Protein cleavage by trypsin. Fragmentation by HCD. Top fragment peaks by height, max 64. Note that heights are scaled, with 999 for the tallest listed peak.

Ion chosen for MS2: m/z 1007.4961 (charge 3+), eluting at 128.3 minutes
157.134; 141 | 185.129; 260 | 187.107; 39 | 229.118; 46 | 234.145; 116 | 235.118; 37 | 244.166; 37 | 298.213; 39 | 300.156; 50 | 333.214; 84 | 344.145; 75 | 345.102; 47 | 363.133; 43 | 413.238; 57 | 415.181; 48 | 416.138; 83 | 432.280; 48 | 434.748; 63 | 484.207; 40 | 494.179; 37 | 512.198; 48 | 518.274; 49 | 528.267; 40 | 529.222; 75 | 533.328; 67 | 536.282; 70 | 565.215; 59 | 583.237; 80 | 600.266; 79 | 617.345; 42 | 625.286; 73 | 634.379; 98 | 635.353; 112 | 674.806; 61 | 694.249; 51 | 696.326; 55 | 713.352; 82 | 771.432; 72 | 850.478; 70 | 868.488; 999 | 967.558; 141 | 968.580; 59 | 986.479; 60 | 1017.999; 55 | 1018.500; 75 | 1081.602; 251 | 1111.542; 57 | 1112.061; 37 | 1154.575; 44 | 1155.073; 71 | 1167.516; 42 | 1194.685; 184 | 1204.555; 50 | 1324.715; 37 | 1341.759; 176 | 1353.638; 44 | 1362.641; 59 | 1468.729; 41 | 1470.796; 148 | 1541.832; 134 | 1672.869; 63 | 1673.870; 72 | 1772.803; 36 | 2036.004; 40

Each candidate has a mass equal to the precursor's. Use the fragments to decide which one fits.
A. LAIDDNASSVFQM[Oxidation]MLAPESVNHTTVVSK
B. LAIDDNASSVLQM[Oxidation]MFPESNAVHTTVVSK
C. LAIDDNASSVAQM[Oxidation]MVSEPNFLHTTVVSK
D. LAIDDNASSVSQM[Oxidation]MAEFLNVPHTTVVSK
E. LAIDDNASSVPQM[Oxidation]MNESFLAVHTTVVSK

D
Matched b and y fragment ions: 14 for A, 14 for B, 14 for C, 23 for D and 14 for E.

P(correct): 0.98
Identified fragments: 157.134 is a2 | 185.129 is b2 | 187.107 is internal SV | 229.118 is internal ID | 234.145 is y2 | 235.118 is internal PH | 298.213 is b3 | 300.156 is internal AID | 333.214 is y3 | 344.145 is internal IDD | 345.102 is internal DDN | 363.133 is internal SQM[Oxidation] | 413.238 is b4 | 415.181 is internal AIDD | 416.138 is internal DDNA | 432.280 is y4 | 434.748 is y8++ | 528.267 is b5 | 533.328 is y5 | 536.282 is internal PHTTV | 617.345 is y6-NH3 | 625.286 is b6-NH3 | 634.379 is y6 | 635.353 is internal PHTTVV | 696.326 is b7-NH3 | 713.352 is b7 | 771.432 is y7 | 850.478 is y8-H2O | 868.488 is y8 | 967.558 is y9 | 986.479 is b10 | 1017.999 is y18++ | 1018.500 is y18++ M+1 | 1081.602 is y10 | 1154.575 is y21++ | 1155.073 is y21++ M+1 | 1194.685 is y11 | 1324.715 is y12-NH3 | 1341.759 is y12 | 1470.796 is y13 | 1541.832 is y14 | 1672.869 is y15 | 1673.870 is y15 M+1